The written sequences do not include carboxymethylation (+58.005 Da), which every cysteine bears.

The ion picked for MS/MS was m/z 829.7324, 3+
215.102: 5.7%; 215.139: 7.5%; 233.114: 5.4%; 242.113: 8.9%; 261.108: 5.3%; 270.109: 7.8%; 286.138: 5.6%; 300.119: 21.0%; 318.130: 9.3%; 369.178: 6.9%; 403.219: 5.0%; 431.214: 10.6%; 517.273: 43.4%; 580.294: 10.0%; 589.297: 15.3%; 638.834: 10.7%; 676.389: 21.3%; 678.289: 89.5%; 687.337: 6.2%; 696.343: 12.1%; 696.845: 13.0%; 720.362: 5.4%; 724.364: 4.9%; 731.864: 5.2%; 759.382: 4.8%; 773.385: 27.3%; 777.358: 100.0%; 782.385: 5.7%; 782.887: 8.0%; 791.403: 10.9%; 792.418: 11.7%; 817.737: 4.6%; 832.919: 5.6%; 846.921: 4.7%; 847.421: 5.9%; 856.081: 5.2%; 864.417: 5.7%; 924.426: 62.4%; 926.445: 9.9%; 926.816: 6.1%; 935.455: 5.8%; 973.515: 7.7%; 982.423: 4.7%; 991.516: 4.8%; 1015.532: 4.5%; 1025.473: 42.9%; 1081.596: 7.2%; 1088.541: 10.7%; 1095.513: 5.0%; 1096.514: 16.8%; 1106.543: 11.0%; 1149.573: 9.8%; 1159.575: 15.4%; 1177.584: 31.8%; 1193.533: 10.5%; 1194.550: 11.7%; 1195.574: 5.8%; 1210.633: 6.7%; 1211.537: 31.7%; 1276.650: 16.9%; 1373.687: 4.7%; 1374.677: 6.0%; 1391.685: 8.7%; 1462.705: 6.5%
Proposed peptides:
- ELGSPHGISLDAVDATFVCPGTSR: strong, 90%
Elemental formula: C106H167N29O38S
Precursor error: +0.2 ppm
Share of listed intensity explained: 76%
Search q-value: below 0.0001
Measured neutral mass: 2486.175 Da
What each peak is: 215.102 = int VD; 215.139 = a2; 242.113 = int GSP; 286.138 = int DAV; 369.178 = b4-H2O; 517.273 = y5; 580.294 = b12-H2O++; 589.297 = b12++; 638.834 = b13++; 678.289 = y6; 687.337 = b14-H2O++; 696.343 = b14++; 696.845 = b14++ iso1; 731.864 = b15++; 773.385 = b8-H2O; 777.358 = y7; 782.385 = b16++; 782.887 = b16++ iso1; 791.403 = b8; 846.921 = b17-H2O++; 847.421 = b17-H2O++ iso1; 924.426 = y8; 973.515 = b10-H2O; 991.516 = b10; 1025.473 = y9; 1088.541 = b11-H2O; 1096.514 = y10; 1106.543 = b11; 1159.575 = b12-H2O; 1177.584 = b12; 1193.533 = y11-H2O; 1211.537 = y11; 1276.650 = b13; 1373.687 = b14-H2O; 1391.685 = b14; 1462.705 = b15

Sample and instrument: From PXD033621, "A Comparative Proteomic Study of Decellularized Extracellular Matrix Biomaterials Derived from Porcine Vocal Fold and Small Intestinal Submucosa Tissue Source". Derived from Sus scrofa. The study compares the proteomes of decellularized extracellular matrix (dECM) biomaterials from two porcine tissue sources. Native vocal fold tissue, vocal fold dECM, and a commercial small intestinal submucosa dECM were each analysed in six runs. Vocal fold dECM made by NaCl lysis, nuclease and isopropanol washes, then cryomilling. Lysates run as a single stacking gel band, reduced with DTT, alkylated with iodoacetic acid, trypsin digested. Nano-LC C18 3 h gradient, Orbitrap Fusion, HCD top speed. Experimental condition: material: vocal fold; treatment: native (not decellularized). Protein cleavage by trypsin. What were the spectra measured on? Orbitrap Fusion.